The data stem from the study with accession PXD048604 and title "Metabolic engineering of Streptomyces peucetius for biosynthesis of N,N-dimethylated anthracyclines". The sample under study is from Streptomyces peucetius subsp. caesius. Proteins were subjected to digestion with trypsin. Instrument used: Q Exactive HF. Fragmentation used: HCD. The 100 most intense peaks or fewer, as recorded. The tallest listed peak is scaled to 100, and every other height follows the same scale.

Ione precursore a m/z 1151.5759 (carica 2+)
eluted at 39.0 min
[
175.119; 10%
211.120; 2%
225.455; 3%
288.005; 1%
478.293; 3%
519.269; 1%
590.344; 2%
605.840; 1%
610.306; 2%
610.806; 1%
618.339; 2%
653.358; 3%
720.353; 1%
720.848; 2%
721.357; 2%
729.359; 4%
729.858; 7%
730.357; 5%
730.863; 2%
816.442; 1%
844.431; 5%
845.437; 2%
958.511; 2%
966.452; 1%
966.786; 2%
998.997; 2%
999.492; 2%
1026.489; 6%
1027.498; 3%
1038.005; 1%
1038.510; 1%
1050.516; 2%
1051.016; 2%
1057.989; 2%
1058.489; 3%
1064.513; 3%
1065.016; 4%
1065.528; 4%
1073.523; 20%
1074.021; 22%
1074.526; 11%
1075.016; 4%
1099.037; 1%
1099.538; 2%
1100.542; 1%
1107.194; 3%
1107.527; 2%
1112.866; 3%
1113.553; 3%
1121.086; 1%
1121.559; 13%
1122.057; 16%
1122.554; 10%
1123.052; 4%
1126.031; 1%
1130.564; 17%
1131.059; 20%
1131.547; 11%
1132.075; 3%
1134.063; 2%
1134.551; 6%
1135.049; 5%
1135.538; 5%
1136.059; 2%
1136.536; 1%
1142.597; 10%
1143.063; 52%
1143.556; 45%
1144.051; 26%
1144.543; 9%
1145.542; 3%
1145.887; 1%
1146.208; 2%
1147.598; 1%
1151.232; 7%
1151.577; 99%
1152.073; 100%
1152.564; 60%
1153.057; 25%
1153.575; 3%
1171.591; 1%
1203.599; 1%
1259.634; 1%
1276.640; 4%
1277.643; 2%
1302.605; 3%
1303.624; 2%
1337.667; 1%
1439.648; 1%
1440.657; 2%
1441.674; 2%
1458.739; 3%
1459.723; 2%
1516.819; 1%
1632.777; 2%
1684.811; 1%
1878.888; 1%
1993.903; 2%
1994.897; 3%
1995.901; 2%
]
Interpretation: ARYQVPERFEGGQMPLHMR
Match confidence: 0.99
Monoisotopic mass: 2301.1259 Da
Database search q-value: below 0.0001
Protein match: Large ribosomal subunit protein uL15 (rplO, A0ABY6IAZ9)
Taxon: Streptomyces peucetius
Precursor neutral mass: 2301.137 Da
Residues the ladder does not order: A1-R2, Y3-Q4, P6-E7, G11-M14, P15-H17
Explained peaks: y1 = 175.119 | b2-NH3 = 211.120 | b4 = 519.269 | a5 = 590.344 | b5 = 618.339 | y5 = 653.358 | y12-H2O 2+ = 720.848 | y12-NH3 2+ = 721.357 | y12 2+ = 729.858 | y12 2+ isotope = 730.357 | y12 2+ 2nd isotope = 730.863 | a7 = 816.442 | b7 = 844.431 | b7 isotope = 845.437 | b17 2+ = 998.997 | b17 2+ isotope = 999.492 | y9 = 1026.489 | y9 isotope = 1027.498 | y17 2+ = 1038.005 | y17 2+ isotope = 1038.510 | b18 2+ = 1064.513 | b18 2+ isotope = 1065.016 | y18-NH3 2+ = 1107.527 | b9-NH3 = 1130.564 | prec-NH3 2+ = 1143.063 | prec-NH3 2+ isotope = 1143.556 | prec-NH3 2+ 2nd isotope = 1144.051 | b9 = 1147.598 | prec 2+ = 1151.577 | prec 2+ isotope = 1152.073 | b10-NH3 = 1259.634 | b10 = 1276.640 | b10 isotope = 1277.643 | y11 = 1302.605 | y12-NH3 = 1441.674 | b14-NH3 = 1632.777 | y14 = 1684.811